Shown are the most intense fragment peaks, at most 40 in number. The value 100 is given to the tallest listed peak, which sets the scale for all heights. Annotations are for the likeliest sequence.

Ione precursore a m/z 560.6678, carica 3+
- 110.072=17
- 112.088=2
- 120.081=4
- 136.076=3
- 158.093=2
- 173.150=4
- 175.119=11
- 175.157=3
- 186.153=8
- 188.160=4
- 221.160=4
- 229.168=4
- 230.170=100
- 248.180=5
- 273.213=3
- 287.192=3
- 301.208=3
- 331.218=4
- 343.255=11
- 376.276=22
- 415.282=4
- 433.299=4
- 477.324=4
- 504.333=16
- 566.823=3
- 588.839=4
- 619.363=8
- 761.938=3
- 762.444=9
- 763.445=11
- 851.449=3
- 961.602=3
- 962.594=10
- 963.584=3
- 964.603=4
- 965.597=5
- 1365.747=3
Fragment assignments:
| m/z | ion |
|---|---|
| 230.17 | intact tag |
| 376.28 | y1 |
| 504.33 | y3 |
| 343.26 | b1 |
| 619.36 | y4 |
| 433.30 | y2 |
| 588.84 | b6(2+) |
| 415.28 | b3(2+) |
| 851.45 | y6 |
First choice: [+229.1629]-LK[+229.1629]ETMDAGK[+229.1629]
Probability correct: 99%
Mods: a TMT 6/10/11-plex tag on the N-terminus, a TMT 6/10/11-plex tag on K2 and a TMT 6/10/11-plex tag on K9
Precursor mass error: -4.8 ppm
Matched intensity: 55%
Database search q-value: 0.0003
Protein: Adenylate kinase 2, mitochondrial (ak2, Q1L8L9)
Neutral mass: 1678.982 Da
Residues the ladder does not order: K2-E3, T4-M5

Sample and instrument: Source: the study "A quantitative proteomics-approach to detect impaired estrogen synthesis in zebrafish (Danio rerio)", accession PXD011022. Organism: Danio rerio. Zebrafish were exposed for 21 days to the aromatase inhibitor fadrozole at 0, 0.1, 1 and 10 µg/L in a fish short-term reproduction assay to link aromatase inhibition with reproductive effects. Liver and gonad proteomes of each sex were quantified by TMT-6plex, with the dose groups and replicates pooled into one multiplexed run per tissue. Sample conditions: material: testis; time: 21 days exposure. Protease: trypsin. Spectrometer: Q Exactive.